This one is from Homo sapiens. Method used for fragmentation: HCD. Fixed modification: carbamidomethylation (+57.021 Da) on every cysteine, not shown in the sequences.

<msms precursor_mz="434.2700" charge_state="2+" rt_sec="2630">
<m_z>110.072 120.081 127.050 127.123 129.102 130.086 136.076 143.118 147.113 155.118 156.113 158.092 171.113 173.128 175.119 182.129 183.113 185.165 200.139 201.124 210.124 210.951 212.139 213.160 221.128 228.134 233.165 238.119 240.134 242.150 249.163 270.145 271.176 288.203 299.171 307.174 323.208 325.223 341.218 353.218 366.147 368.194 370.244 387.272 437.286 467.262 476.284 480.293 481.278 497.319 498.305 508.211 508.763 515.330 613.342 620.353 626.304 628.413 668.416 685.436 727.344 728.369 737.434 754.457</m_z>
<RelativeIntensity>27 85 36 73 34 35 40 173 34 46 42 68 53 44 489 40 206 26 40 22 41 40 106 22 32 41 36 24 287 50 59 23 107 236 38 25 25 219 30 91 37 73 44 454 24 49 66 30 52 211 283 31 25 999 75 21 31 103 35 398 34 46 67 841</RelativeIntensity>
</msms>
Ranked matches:
1) [+43.0058]-PVLQVLR, 0.90
Mods: carbamylation on the N-terminus
Theoretical neutral mass: 866.5338 Da
Error: -9.6 ppm
Share of listed intensity explained: 55%
Backbone bonds with an ion: 5 of 6
Precursor neutral mass: 866.525 Da
Stretches of unproven order: P1-V2
Peak identities: 158.092 is y1-NH3; 175.119 is y1; 185.165 is int VL-CO; 200.139 is int QV-CO; 212.139 is a2; 213.160 is int VL; 228.134 is int QV; 240.134 is b2; 242.150 is int LQ; 271.176 is y2-NH3; 288.203 is y2; 325.223 is a3; 341.218 is int VLQ; 353.218 is b3; 370.244 is y3-NH3; 387.272 is y3; 481.278 is b4; 497.319 is y4-H2O; 498.305 is y4-NH3; 515.330 is y4; 628.413 is y5